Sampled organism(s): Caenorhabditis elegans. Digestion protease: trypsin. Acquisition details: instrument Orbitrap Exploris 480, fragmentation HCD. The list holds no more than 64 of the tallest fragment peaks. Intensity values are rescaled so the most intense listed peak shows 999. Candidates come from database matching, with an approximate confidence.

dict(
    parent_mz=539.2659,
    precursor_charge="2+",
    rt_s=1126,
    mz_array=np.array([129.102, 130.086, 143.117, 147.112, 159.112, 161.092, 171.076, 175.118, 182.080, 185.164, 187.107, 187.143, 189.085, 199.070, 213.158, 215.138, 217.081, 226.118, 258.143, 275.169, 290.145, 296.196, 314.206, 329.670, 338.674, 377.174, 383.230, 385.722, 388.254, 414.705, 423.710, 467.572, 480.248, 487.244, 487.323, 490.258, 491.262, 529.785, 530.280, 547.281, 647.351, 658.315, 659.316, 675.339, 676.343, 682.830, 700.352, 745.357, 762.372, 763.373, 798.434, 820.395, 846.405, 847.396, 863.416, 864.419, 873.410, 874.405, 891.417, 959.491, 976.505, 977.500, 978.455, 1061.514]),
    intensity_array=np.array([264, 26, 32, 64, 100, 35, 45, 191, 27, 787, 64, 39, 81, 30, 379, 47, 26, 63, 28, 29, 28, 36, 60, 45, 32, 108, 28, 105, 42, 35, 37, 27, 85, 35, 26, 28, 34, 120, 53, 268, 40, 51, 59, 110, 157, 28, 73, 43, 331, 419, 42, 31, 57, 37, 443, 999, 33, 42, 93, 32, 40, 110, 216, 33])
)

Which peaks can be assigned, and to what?
129.102 y1-18 | 130.086 y1-17 | 147.112 y1 | 159.112 a2 | 187.107 b2 | 258.143 y2-17 | 275.169 y2 | 388.254 y3 | 487.323 y4 | 647.351 y5 | 745.357 y6-17 | 762.372 y6 | 873.410 y7-18 | 874.405 y7-17 | 891.417 y7 | 978.455 y8

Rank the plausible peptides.
1. VSEDC[Carbamidomethyl]VLQK (99%)

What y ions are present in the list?
y1, y2, y3, y4, y5, y6, y7 and y8.